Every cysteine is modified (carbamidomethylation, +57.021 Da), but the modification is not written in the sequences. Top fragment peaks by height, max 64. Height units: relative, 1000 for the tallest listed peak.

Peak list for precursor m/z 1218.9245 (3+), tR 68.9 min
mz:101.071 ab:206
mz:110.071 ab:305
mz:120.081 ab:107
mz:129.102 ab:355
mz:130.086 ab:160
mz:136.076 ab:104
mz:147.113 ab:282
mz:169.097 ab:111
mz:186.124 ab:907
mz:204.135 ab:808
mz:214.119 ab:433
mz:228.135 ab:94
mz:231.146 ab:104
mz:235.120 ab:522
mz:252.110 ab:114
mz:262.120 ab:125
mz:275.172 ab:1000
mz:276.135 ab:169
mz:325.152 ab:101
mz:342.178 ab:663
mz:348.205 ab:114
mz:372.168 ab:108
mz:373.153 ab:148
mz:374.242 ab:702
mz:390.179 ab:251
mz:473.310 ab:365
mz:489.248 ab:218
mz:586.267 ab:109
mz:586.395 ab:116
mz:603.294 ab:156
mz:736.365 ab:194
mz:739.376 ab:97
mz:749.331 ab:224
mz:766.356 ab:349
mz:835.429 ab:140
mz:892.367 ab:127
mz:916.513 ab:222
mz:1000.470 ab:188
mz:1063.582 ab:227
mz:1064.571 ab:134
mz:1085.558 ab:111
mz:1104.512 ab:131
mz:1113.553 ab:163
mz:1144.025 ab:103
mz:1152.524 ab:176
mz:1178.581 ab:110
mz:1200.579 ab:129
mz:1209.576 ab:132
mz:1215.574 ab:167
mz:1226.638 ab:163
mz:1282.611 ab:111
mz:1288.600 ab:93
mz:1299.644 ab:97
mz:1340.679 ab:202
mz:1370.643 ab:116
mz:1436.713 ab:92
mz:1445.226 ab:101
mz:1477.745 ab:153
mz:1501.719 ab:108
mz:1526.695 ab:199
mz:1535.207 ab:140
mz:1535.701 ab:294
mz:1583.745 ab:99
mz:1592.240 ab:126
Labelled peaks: y1 +K 147.113 | y2 +G 204.135 | y3 +A 275.172 | y4 +V 374.242 | y5 +V 473.310 | y6 +I 586.395 | y10 916.513 | y11 +F 1063.582 | y12 +Y 1226.638 | y13 +N 1340.679 | y14 +H 1477.745 | y14 2+ 739.376 | y22 2+ 1178.581 | y27 2+ 1445.226 | y29 2+ +NY 1583.745 | b2 +NV 214.119 | b3 +Q 342.178 | b4 +F 489.248 | b5 +N 603.294 | b6 +Y 766.356 | b8 +PH 1000.470 | b9 +L 1113.553 | b10 +S 1200.579 | b11 +V 1299.644 | b13 +SD 1501.719 | b27 2+ 1535.207 | y1-H2O 129.102 | y1-NH3 130.086 | y27-NH3 2+ 1436.713 | b3-NH3 325.152 | b5-NH3 586.267 | b6-NH3 749.331 | b11-NH3 1282.611 | b27-NH3 2+ 1526.695 | a2 186.124 | a9 1085.558 | int. VQ 228.135 | int. PH 235.120 | int. HN 252.110 | int. FN 262.120 | int. QF 276.135 | int. PHL 348.205 | int. SFH 372.168 | int. QFN 390.179 | imm. Q 101.071 | imm. H 110.071 | imm. F 120.081 | imm. Y 136.076 | b27 2+ isotope 1535.701
Call: NVQFNYPHLSVSDVTQNSFHNYFGGSEIVVAGK (confident)
Molecular formula: C165H240N44O51

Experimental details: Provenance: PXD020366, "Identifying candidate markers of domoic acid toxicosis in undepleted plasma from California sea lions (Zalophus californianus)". The sample originates from Zalophus californianus. Sample details: material: plasma, undepleted. Proteolytic enzyme: trypsin. Acquisition instrument: Orbitrap Fusion Lumos.